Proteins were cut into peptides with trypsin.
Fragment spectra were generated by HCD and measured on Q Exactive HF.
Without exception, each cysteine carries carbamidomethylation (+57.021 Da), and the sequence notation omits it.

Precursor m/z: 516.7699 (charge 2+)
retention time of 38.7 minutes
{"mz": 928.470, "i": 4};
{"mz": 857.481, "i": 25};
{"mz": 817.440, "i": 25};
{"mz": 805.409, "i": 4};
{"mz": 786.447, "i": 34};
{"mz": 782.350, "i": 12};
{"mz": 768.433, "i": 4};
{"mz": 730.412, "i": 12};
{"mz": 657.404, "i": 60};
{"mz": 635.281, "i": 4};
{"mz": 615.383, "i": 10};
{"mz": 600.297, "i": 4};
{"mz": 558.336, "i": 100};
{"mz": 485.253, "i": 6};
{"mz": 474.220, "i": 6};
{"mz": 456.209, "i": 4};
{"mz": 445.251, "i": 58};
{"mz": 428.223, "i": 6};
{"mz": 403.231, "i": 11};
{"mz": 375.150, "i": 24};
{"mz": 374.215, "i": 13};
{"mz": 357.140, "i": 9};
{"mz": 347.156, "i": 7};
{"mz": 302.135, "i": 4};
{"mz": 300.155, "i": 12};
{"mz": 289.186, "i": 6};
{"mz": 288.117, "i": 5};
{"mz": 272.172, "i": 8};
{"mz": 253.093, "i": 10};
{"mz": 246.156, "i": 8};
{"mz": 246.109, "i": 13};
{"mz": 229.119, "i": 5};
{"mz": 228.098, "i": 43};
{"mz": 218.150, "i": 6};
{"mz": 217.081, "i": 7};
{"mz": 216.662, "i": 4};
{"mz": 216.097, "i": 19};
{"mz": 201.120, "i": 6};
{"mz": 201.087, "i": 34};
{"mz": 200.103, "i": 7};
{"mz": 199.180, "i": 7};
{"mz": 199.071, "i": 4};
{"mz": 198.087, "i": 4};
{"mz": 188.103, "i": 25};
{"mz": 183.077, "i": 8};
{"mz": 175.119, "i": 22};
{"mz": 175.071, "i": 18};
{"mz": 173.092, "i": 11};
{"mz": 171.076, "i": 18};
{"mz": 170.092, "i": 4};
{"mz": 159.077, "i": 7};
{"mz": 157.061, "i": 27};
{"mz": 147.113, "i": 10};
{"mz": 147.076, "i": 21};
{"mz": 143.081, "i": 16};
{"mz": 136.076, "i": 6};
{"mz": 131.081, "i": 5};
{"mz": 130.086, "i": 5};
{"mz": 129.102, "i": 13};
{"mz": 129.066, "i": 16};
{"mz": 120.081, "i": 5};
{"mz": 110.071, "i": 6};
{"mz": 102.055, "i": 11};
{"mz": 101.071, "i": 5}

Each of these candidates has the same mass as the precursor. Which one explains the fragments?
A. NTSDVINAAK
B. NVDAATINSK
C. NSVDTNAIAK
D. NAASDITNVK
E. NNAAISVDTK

Candidate A.

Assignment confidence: very strong, 99%
Interpreted peaks: 147.11 y1 | 218.15 y2 | 289.19 y3 | 403.23 y4 | 615.38 y6 | 730.41 y7 | 817.44 y8 | 216.10 b2 | 129.10 y1-H2O | 130.09 y1-NH3 | 201.12 y2-NH3 | 198.09 b2-H2O | 199.07 b2-NH3 | 188.10 a2
Likely co-fragmented peptide: SSAEVIAQAR, 2+, precursor 516.28. Ions: 175.07 b2 | 175.12 y1 | 246.11 b3 | 246.16 y2 | 374.22 y3 | 375.15 b4 | 445.25 y4 | 474.22 b5 | 558.34 y5 | 657.40 y6 | 786.45 y7 | 857.48 y8